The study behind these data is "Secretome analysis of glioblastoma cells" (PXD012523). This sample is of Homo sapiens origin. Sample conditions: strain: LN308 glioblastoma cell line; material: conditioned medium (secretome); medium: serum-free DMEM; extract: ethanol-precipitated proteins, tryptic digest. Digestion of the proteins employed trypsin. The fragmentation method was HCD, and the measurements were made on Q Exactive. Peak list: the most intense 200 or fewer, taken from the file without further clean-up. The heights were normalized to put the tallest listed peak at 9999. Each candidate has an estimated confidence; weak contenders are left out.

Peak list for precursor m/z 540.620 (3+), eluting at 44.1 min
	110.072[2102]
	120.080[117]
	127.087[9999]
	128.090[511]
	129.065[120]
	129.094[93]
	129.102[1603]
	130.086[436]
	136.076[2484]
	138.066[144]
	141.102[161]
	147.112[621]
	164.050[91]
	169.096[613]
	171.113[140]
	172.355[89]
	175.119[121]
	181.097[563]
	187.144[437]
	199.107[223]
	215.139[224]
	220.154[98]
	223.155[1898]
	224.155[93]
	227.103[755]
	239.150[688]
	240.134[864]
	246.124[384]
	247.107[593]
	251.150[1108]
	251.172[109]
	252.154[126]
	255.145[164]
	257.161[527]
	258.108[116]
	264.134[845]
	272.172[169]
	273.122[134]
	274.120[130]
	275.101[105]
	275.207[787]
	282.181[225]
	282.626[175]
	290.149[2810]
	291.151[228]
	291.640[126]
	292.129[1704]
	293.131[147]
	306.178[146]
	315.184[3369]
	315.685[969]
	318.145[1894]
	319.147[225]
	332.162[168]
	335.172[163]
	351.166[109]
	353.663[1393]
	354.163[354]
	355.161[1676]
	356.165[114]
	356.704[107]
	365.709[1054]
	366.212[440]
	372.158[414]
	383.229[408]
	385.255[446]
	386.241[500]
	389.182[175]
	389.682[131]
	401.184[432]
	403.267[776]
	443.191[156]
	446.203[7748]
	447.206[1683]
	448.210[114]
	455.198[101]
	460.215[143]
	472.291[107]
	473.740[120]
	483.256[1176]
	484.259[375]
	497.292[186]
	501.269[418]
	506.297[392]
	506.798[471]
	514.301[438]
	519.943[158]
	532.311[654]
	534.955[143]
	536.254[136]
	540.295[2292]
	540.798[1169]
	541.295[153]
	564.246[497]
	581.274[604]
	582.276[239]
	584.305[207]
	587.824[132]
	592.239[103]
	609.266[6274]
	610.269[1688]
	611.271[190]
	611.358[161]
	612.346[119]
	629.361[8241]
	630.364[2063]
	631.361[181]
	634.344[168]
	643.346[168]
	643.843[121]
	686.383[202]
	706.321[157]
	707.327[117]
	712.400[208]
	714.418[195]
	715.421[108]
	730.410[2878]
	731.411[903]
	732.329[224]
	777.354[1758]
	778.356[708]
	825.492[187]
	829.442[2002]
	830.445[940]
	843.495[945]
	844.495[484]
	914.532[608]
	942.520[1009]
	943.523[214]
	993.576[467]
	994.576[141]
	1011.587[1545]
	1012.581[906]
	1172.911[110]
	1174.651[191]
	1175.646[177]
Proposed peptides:
#1 (+57.02)-PYQYPALTPEQKK, probability 75%
Precursor neutral mass: 1618.838 Da
What each peak is:
m/z 147.11: y1+ +K
m/z 275.21: y2+ +K
m/z 403.27: y3+ +Q
m/z 532.31: y4+ +E
m/z 629.36: y5+ +P
m/z 315.18: y5++
m/z 730.41: y6+ +T
m/z 365.71: y6++
m/z 843.50: y7+ +L
m/z 914.53: y8+ +A
m/z 1011.59: y9+ +P
m/z 506.30: y9++
m/z 1174.65: y10+ +Y
m/z 587.82: y10++
m/z 318.15: b2+ +(+57.02)-PY
m/z 446.20: b3+ +Q
m/z 609.27: b4+ +Y
m/z 706.32: b5+ +P
m/z 777.35: b6+ +A
m/z 129.10: y1-H2O+
m/z 130.09: y1-NH3+
m/z 385.26: y3-H2O+
m/z 386.24: y3-NH3+
m/z 514.30: y4-H2O+
m/z 611.36: y5-H2O+
m/z 306.18: y5-H2O++
m/z 712.40: y6-H2O+
m/z 356.70: y6-H2O++
m/z 825.49: y7-H2O+
m/z 993.58: y9-H2O+
m/z 497.29: y9-H2O++
m/z 643.35: y11-NH3++
m/z 592.24: b4-NH3+
m/z 127.09: a1+
m/z 290.15: a2+
m/z 581.27: a4+
m/z 141.10: internal-PA-CO
m/z 169.10: internal-PA
m/z 171.11: internal-TP-CO
m/z 181.10: internal-TP-H2O
m/z 187.14: internal-LT-CO
m/z 199.11: internal-TP
m/z 215.14: internal-LT
m/z 227.10: internal-PE
m/z 257.16: internal-QK
m/z 258.11: internal-EQ
m/z 264.13: internal-YQ-CO
m/z 282.18: internal-PAL
m/z 292.13: internal-YQ
m/z 332.16: internal-YPA
m/z 355.16: internal-PEQ
m/z 383.23: internal-PALT
m/z 389.18: internal-QYP
m/z 483.26: internal-PEQK
m/z 136.08: immonium Y
m/z 128.09: a1+ 13C
m/z 129.09: a1+ 13C2
m/z 291.15: a2+ 13C
m/z 293.13: internal-YQ 13C
m/z 315.69: y5++ 13C
m/z 319.15: b2+ 13C
m/z 356.17: internal-PEQ 13C
m/z 366.21: y6++ 13C
m/z 447.21: b3+ 13C
m/z 448.21: b3+ 13C2
m/z 484.26: internal-PEQK 13C
m/z 506.80: y9++ 13C
m/z 582.28: a4+ 13C
m/z 610.27: b4+ 13C
m/z 611.27: b4+ 13C2
m/z 630.36: y5+ 13C
m/z 631.36: y5+ 13C2
m/z 643.84: y11-NH3++ 13C
m/z 707.33: b5+ 13C
m/z 731.41: y6+ 13C
m/z 778.36: b6+ 13C
m/z 844.50: y7+ 13C
m/z 994.58: y9-H2O+ 13C
m/z 1012.58: y9+ 13C
m/z 1175.65: y10+ 13C